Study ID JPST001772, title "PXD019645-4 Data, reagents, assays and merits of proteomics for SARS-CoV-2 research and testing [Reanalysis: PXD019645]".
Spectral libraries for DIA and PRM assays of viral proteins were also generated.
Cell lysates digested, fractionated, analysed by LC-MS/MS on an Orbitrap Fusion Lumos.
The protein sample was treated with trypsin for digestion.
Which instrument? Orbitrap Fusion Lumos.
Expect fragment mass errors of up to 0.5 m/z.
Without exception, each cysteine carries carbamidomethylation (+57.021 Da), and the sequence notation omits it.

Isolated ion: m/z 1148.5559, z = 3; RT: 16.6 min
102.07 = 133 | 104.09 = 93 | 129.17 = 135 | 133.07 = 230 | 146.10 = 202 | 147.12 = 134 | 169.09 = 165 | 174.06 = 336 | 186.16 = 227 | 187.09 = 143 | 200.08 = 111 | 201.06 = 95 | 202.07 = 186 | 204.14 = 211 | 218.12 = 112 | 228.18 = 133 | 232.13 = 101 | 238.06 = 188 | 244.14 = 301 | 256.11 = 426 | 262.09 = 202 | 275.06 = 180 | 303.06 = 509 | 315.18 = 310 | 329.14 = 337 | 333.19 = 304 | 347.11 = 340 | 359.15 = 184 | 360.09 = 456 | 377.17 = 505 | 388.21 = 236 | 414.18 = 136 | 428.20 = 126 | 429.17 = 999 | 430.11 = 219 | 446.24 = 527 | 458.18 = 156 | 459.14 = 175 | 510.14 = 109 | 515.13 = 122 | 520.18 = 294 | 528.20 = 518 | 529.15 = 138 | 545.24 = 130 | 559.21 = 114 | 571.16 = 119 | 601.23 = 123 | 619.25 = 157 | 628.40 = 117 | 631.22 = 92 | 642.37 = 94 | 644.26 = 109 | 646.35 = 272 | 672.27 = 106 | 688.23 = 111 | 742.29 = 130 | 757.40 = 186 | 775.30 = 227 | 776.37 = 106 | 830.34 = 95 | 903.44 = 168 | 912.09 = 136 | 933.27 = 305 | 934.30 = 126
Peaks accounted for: y1+ +K (147.12), y2+ +D (262.09), y3+ +A (333.19), y4+ +L (446.24), y5+ +I (559.21), y6+ +S (646.35), y7+ +E (775.30), y7++ (388.21), y8+ +K (903.44), y15++ (830.34), y16++ +Y (912.09), b1+ +(ac)-M (174.06), b2+ +E (303.06), b3+ +G (360.09), b4+ +C (520.18), b5+ +V (619.25), b8+ +SNL (933.27), y2-H2O+ (244.14), y3-H2O+ (315.18), y4-H2O+ (428.20), y4-NH3+ (429.17), y7-H2O+ (757.40), b5-H2O+ (601.23), b6-H2O+ (688.23), a1+ (146.10), a2+ (275.06), M immonium (104.09), y4-NH3+ 13C (430.11), y7+ 13C (776.37), b8+ 13C (934.30)
Candidate sequences:
* (ac)-MEGCVSNLMVCNLAYSGKLEELKESILADK [0.99]
PTMs: acetylation on the N-terminus
Chemical formula: C146H243N37O50S4
Calculated monoisotopic mass: 3442.6492 Da
Precursor error: -1.0 ppm
Bond coverage: 16 of 29
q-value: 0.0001